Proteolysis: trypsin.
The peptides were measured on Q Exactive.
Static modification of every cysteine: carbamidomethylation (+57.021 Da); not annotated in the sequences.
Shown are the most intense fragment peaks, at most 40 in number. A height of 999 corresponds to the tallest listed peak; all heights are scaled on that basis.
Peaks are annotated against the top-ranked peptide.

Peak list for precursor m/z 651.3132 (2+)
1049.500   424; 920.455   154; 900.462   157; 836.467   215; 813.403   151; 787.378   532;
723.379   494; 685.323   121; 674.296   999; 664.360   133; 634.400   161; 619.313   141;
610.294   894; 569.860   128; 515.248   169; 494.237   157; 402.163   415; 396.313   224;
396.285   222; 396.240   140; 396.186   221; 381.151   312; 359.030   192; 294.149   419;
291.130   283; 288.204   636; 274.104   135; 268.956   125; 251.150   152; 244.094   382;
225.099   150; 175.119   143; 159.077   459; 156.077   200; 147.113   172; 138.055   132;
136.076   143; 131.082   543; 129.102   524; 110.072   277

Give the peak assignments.
147.113 is y_1 +K; 294.149 is y_2 +M(+15.99); 674.296 is y_5 +HQD; 787.378 is y_6 +I; 900.462 is y_7 +L; 159.077 is b_2 +SA; 274.104 is b_3 +D; 402.163 is b_4 +Q; 515.248 is b_5 +L; 129.102 is y_1-18; 610.294 is y_5-64; 723.379 is y_6-64; 836.467 is y_7-64; 131.082 is a_2; 619.313 is parent-64^2; 381.151 is int. HQD; 494.237 is int. IHQD; 110.072 is imm(H)

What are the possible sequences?
SADQLIHQDM(+15.99)K, 99%